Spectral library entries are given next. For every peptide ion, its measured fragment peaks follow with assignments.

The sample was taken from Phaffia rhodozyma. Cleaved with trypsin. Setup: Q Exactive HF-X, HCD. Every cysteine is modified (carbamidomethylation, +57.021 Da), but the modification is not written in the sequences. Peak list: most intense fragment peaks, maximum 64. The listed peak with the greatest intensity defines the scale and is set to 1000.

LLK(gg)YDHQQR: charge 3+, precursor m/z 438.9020
<p m="110.072" h="109"/> imm H
<p m="115.050" h="82"/>
<p m="116.071" h="85"/>
<p m="127.087" h="168"/>
<p m="129.102" h="298"/>
<p m="130.086" h="107"/>
<p m="136.076" h="157"/> imm Y
<p m="141.102" h="177"/>
<p m="143.081" h="78"/>
<p m="145.097" h="1000"/>
<p m="147.113" h="176"/>
<p m="155.081" h="302"/>
<p m="161.092" h="255"/>
<p m="169.097" h="114"/>
<p m="173.092" h="514"/>
<p m="175.119" h="209"/> y1
<p m="187.144" h="560"/>
<p m="189.087" h="135"/>
<p m="199.180" h="428"/> a2
<p m="215.139" h="179"/>
<p m="216.686" h="81"/>
<p m="226.119" h="110"/>
<p m="227.175" h="78"/> b2
<p m="240.097" h="78"/>
<p m="271.140" h="76"/>
<p m="284.651" h="116"/> y4^2
<p m="288.203" h="80"/>
<p m="295.177" h="83"/>
<p m="303.177" h="82"/> y2
<p m="310.175" h="144"/>
<p m="323.170" h="92"/>
<p m="333.192" h="181"/>
<p m="354.140" h="97"/>
<p m="361.701" h="718"/>
<p m="390.212" h="124"/>
<p m="416.664" h="94"/>
<p m="419.896" h="93"/>
<p m="423.695" h="130"/> y6^2
<p m="431.237" h="146"/> y3
<p m="433.274" h="86"/>
<p m="447.235" h="148"/>
<p m="473.239" h="133"/>
<p m="497.283" h="253"/>
<p m="516.254" h="365"/>
<p m="544.764" h="496"/> y7^2
<p m="548.302" h="77"/>
<p m="554.305" h="543"/>
<p m="558.267" h="102"/>
<p m="568.295" h="242"/> y4
<p m="572.796" h="160"/>
<p m="575.293" h="215"/>
<p m="591.311" h="109"/>
<p m="601.308" h="189"/> y8^2
<p m="625.342" h="263"/>
<p m="661.389" h="237"/>
<p m="683.320" h="186"/> y5
<p m="686.324" h="219"/>
<p m="689.314" h="304"/>
<p m="704.336" h="729"/>
<p m="722.395" h="253"/>
<p m="775.373" h="370"/>
<p m="776.345" h="199"/>
<p m="779.415" h="487"/>
<p m="846.385" h="256"/> y6
Estimated probability: 0.99

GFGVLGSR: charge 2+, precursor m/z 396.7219
<p m="110.072" h="201"/>
<p m="115.087" h="181"/>
<p m="120.081" h="569"/> imm F
<p m="129.102" h="362"/>
<p m="136.076" h="821"/>
<p m="145.097" h="162"/>
<p m="147.113" h="95"/>
<p m="157.097" h="73"/>
<p m="158.092" h="111"/> y1-17
<p m="159.092" h="173"/>
<p m="173.092" h="103"/>
<p m="175.119" h="432"/> y1
<p m="177.102" h="893"/> a2
<p m="183.149" h="88"/>
<p m="185.092" h="88"/>
<p m="185.128" h="76"/>
<p m="189.119" h="116"/>
<p m="195.088" h="254"/>
<p m="199.180" h="58"/>
<p m="205.097" h="302"/> b2
<p m="208.953" h="95"/>
<p m="210.951" h="74"/>
<p m="221.961" h="219"/>
<p m="226.119" h="230"/>
<p m="239.971" h="213"/>
<p m="249.160" h="653"/>
<p m="259.142" h="129"/>
<p m="262.118" h="311"/> b3
<p m="266.958" h="65"/>
<p m="271.176" h="79"/>
<p m="277.154" h="78"/>
<p m="278.023" h="139"/>
<p m="288.203" h="82"/>
<p m="296.034" h="79"/>
<p m="302.146" h="97"/> y3-17
<p m="315.182" h="70"/>
<p m="316.165" h="64"/>
<p m="319.172" h="427"/> y3
<p m="333.192" h="357"/>
<p m="340.708" h="146"/>
<p m="349.221" h="132"/>
<p m="353.161" h="100"/>
<p m="359.240" h="364"/>
<p m="377.229" h="109"/>
<p m="387.716" h="141"/> precursor-18^2
<p m="405.224" h="255"/>
<p m="415.229" h="75"/> y4-17
<p m="420.223" h="156"/>
<p m="432.256" h="838"/> y4
<p m="464.256" h="69"/>
<p m="472.324" h="641"/>
<p m="474.246" h="394"/>
<p m="492.257" h="292"/>
<p m="499.265" h="97"/>
<p m="506.272" h="149"/>
<p m="517.277" h="664"/>
<p m="531.324" h="129"/> y5
<p m="583.355" h="251"/>
<p m="588.346" h="1000"/> y6
<p m="600.383" h="231"/>
<p m="619.357" h="149"/>
<p m="662.397" h="65"/>
<p m="697.435" h="143"/>
<p m="717.370" h="71"/>
Estimated probability: 0.95

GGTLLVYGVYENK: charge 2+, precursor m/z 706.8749
<p m="110.072" h="638"/>
<p m="118.069" h="186"/>
<p m="120.081" h="901"/>
<p m="129.066" h="141"/>
<p m="129.102" h="466"/> y1-18
<p m="136.076" h="271"/> imm Y
<p m="144.425" h="135"/>
<p m="147.113" h="261"/> y1
<p m="159.092" h="131"/>
<p m="160.105" h="140"/>
<p m="166.086" h="361"/>
<p m="175.119" h="357"/>
<p m="178.419" h="134"/>
<p m="187.144" h="177"/> int(TL-28)
<p m="198.087" h="258"/> b3-18
<p m="200.065" h="144"/>
<p m="201.123" h="141"/>
<p m="203.103" h="151"/>
<p m="215.139" h="158"/> int(TL)
<p m="216.098" h="597"/> b3
<p m="221.129" h="386"/>
<p m="225.762" h="166"/>
<p m="227.176" h="172"/> int(LL)
<p m="231.113" h="134"/>
<p m="244.129" h="228"/> y2-17
<p m="249.123" h="140"/>
<p m="251.150" h="132"/>
<p m="253.093" h="155"/>
<p m="256.577" h="154"/>
<p m="256.859" h="129"/>
<p m="261.156" h="441"/> y2
<p m="277.118" h="356"/>
<p m="283.176" h="374"/>
<p m="284.160" h="183"/>
<p m="293.113" h="143"/> int(YE)
<p m="295.444" h="129"/>
<p m="301.187" h="209"/> a4
<p m="311.171" h="454"/> b4-18
<p m="320.160" h="178"/> int(VYG)
<p m="329.181" h="399"/> b4
<p m="341.962" h="134"/>
<p m="372.188" h="153"/> y3-18
<p m="383.228" h="154"/>
<p m="384.133" h="230"/>
<p m="390.198" h="132"/> y3
<p m="391.234" h="212"/>
<p m="396.261" h="237"/>
<p m="400.974" h="129"/>
<p m="414.270" h="281"/> a5
<p m="424.255" h="311"/> b5-18
<p m="442.265" h="231"/> b5
<p m="553.261" h="505"/> y4
<p m="553.316" h="185"/>
<p m="577.427" h="131"/>
<p m="671.350" h="199"/>
<p m="709.351" h="621"/> y6
<p m="872.414" h="1000"/> y7
<p m="902.297" h="145"/>
<p m="904.142" h="149"/>
<p m="904.365" h="146"/>
<p m="971.483" h="516"/> y8
<p m="1084.569" h="394"/> y9
<p m="1164.532" h="173"/>
<p m="1181.025" h="130"/>
Estimated probability: 0.99